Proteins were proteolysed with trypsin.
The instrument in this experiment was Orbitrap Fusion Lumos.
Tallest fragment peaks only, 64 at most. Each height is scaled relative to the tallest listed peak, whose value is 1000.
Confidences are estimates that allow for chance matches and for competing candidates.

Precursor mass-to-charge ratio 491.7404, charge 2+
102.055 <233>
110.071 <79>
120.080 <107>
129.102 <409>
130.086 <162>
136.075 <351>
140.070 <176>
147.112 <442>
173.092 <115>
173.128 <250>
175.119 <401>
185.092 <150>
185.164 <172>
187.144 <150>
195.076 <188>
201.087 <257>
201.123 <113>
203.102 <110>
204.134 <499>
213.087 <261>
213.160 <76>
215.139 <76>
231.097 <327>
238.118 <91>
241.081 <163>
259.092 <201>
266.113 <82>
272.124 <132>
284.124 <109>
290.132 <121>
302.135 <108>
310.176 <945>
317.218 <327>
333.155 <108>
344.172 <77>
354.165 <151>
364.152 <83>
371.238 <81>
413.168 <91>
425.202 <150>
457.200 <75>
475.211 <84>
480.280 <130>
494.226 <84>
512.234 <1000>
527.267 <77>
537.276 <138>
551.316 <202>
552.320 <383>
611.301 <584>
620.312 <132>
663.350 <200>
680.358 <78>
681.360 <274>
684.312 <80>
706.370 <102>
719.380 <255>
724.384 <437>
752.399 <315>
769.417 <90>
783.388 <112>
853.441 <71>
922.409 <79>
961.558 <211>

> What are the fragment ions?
{"147.112": "y1", "310.176": "y2", "425.202": "y3", "512.234": "y4", "611.301": "y5", "724.384": "y6", "259.092": "b2", "129.102": "y1-H2O", "130.086": "y1-NH3", "494.226": "y4-H2O", "706.370": "y6-H2O", "241.081": "b2-H2O", "354.165": "b3-H2O", "102.055": "a1", "231.097": "a2", "185.164": "int LV-CO", "213.160": "int LV", "136.075": "immonium Y"}

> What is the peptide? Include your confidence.
EELVSDYK (almost certain)
Probably mixed in: ETAEAYLGK, 2+, precursor 491.25. Ions: y2 204.134, b3 302.135, y3 317.218, y4 480.280, y5 551.316, y6 680.358